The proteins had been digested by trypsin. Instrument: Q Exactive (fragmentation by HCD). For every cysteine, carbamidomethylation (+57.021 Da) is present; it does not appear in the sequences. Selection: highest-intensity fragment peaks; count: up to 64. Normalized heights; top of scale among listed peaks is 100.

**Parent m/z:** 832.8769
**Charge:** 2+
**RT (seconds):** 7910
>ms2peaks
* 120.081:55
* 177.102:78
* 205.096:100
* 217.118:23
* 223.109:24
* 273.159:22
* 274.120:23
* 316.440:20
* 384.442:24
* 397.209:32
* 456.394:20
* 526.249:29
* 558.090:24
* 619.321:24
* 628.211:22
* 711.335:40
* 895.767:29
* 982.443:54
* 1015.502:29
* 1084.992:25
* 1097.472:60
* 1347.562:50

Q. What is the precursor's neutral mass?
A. 1663.739 Da [(m/z − 1.00728) × 2].

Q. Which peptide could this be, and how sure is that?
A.
1) GFLSYDGDVNAEYSK	near certain, 99%

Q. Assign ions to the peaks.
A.
120.081,imm(F)
177.102,a2
205.096,b2
217.118,y2-NH3
397.209,y3
526.249,y4
711.335,y6
982.443,y9
1097.472,y10
1347.562,y12

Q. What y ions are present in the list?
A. y3, y4, y6, y9, y10 and y12.

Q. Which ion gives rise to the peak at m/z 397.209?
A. What appears at m/z 397.209 is y3, namely the last 3 residues (YSK), charge 1+.